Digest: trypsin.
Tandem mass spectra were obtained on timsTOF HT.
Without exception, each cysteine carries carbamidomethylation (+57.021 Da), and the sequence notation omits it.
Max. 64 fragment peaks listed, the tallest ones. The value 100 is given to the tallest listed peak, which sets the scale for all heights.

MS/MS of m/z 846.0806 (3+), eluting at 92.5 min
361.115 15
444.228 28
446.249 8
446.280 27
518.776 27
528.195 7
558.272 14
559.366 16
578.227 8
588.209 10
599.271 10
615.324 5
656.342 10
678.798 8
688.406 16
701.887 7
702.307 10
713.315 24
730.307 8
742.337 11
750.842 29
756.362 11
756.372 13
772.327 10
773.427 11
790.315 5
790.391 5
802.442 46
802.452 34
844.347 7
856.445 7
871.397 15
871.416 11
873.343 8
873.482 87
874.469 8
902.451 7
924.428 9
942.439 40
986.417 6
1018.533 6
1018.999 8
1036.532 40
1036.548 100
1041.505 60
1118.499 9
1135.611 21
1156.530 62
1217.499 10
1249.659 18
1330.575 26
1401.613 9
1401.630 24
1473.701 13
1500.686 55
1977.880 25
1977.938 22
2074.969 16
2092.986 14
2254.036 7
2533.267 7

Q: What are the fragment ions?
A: [(446.280, "y3"), (559.366, "y4"), (688.406, "y5"), (802.442, "y6"), (873.482, "y7"), (1036.548, "y8"), (518.776, "y8²⁺"), (1135.611, "y9"), (1249.659, "y10"), (2092.986, "y19"), (444.228, "b4"), (558.272, "b6"), (756.372, "b8"), (871.397, "b9"), (942.439, "b10"), (1041.505, "b11"), (1156.530, "b12"), (1401.613, "b14"), (1500.686, "b15"), (1977.880, "b19"), (1018.533, "y8-H2O"), (2074.969, "y19-H2O"), (1118.499, "y20-NH3²⁺"), (924.428, "b10-H2O"), (361.115, "int(DMN)"), (599.271, "int(PTDAVD)")]

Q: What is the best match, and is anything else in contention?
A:
1. GILCGGPTDAVDMNVYANEIWLK [0.99]